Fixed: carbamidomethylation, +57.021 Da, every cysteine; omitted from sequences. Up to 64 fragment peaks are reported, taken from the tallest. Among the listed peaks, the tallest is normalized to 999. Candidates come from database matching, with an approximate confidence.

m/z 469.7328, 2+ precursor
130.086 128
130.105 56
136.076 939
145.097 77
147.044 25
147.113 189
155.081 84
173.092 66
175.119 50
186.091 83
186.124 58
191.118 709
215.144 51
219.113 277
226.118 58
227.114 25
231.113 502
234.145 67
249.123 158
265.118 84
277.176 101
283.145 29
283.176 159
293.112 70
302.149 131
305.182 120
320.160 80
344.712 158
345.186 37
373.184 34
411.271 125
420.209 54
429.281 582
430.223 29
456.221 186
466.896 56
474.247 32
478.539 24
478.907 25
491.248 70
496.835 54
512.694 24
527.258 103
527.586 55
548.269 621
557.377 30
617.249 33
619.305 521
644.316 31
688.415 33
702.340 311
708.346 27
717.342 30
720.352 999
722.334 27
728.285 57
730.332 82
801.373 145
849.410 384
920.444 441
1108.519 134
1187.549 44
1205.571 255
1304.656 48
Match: AFTAGADASK
Estimated confidence: very high
Modifications: none; Elemental formula: C40H63N11O15; Monoisotopic mass: 937.4505 Da; Precursor error: +0.6 ppm; Cleavages seen: 8 of 9; Neutral mass: 937.451 Da; Order not shown by the fragments: A1-F2
Peak labels: y1-NH3 130.086, internal TA-CO 145.097, y1 147.113, internal TA-H2O 155.081, internal TA 173.092, a2 191.118, b2 219.113, internal FT-H2O 231.113, y2 234.145, internal FT 249.123, b3-H2O 302.149, y3 305.182, b3 320.160, b4-H2O 373.184, y4 420.209, y5 491.248, y6 548.269, y7 619.305, y8-H2O 702.340, y8 720.352, y9-H2O 849.410

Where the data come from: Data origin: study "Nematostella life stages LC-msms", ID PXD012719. Source species: Nematostella vectensis. Digested with trypsin. The spectra were recorded on Q Exactive. Fragment peaks have been charge-reduced to 1+ wherever their charge could be determined.